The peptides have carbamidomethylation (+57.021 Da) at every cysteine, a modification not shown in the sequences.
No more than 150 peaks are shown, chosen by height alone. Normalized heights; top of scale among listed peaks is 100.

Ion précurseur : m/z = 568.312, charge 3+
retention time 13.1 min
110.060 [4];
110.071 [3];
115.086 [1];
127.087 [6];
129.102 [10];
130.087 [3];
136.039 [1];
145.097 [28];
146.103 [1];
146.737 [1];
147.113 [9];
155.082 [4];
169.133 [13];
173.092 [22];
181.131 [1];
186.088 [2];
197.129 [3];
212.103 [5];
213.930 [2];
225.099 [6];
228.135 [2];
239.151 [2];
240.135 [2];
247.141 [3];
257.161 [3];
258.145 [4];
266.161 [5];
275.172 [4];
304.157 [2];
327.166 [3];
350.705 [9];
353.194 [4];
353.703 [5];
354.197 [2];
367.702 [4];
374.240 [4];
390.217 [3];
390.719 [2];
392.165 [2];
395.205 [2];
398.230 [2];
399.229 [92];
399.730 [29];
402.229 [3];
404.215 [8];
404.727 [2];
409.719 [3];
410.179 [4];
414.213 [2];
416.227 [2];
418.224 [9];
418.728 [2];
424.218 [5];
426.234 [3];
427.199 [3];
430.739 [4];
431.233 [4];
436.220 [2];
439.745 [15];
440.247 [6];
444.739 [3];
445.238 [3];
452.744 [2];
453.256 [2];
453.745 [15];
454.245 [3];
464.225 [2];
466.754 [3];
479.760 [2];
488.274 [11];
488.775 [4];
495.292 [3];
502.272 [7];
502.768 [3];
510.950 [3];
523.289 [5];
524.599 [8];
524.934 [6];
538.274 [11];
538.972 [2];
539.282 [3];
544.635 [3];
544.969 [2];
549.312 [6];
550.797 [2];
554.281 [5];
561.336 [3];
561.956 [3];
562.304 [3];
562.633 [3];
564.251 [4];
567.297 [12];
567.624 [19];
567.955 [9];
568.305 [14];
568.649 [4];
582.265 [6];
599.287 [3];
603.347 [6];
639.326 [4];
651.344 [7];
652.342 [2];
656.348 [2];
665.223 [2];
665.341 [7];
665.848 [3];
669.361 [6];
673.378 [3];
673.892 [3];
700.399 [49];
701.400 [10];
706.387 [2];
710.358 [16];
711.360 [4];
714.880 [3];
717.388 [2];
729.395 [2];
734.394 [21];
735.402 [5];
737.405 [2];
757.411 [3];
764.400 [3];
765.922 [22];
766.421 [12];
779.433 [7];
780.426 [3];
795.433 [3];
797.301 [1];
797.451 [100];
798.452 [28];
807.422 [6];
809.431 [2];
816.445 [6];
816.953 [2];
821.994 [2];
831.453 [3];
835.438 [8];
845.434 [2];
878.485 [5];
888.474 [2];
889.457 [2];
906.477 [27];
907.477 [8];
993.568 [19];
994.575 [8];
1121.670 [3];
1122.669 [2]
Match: ATGQSHKPVPPTQVQK
Confidence: very strong
Modifications: none
Formula: C74H123N23O23
Theoretical neutral mass: 1701.9162 Da
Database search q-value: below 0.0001
Neutral mass: 1701.914 Da
Order not fixed by the main ion series: S5-H6, T12-Q13
Peak assignments:
797.451  y7
399.229  y7^2+
700.399  y6
399.730  y7^2+ isotope
145.097  a2
798.452  y7 isotope
906.477  b9
173.092  b2
765.922  y14^2+
993.568  y9
710.358  b7
453.745  b9^2+
169.133  internal PV-28
766.421  y14^2+ isotope
129.102  y1-18
701.400  y6 isotope
147.113  y1
350.705  y6^2+
994.575  y9 isotope
404.215  b8^2+
907.477  b9 isotope
502.272  b10^2+
651.344  internal PPTQVQ
665.341  b13^2+
779.433  y7-18
225.099  internal SH
816.445  y15^2+
582.265  b6
603.347  y5
807.422  b8
424.218  internal PPTQ
523.289  internal PPTQV
266.161  internal HK
212.103  b3-18
878.485  a9
353.194  internal SHK
410.179  internal GQSH
374.240  y3
275.172  y2
258.145  y2-17
711.360  b7 isotope
155.082  b2-18
564.251  b6-18
780.426  y7-17
197.129  internal PV
444.739  b9-18^2+
673.378  y12^2+
544.635  y15^3+
562.304  parent-18^3+
561.336  y10^2+
454.245  b9^2+ isotope
665.848  b13^2+ isotope
257.161  y2-18
1121.670  y10
714.880  b14^2+
110.071  immonium H
327.166  internal PTQ
426.234  internal PTQV
445.238  b9-18^2+ isotope
130.087  y1-17
510.950  y14^3+
757.411  y14-17^2+
427.199  b5-18
889.457  b9-17
737.405  y13^2+
816.953  y15^2+ isotope
550.797  b11^2+
888.474  b9-18
395.205  b8-18^2+
652.342  internal PPTQVQ isotope
544.969  y15^3+ isotope
656.348  b13-18^2+
1122.669  y10 isotope
354.197  internal SHK isotope
228.135  internal QV
186.088  internal GQ

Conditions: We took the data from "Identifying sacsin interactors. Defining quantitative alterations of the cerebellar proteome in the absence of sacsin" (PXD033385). Species listed for the study: Homo sapiens and Mus musculus. Recorded for this sample: strain: C57BL/6; material: cerebellum; genotype: wild type; extract: whole tissue lysate (8 M urea); method: Orbitrap Exploris 480. Digested with trypsin. The method of fragmentation was HCD.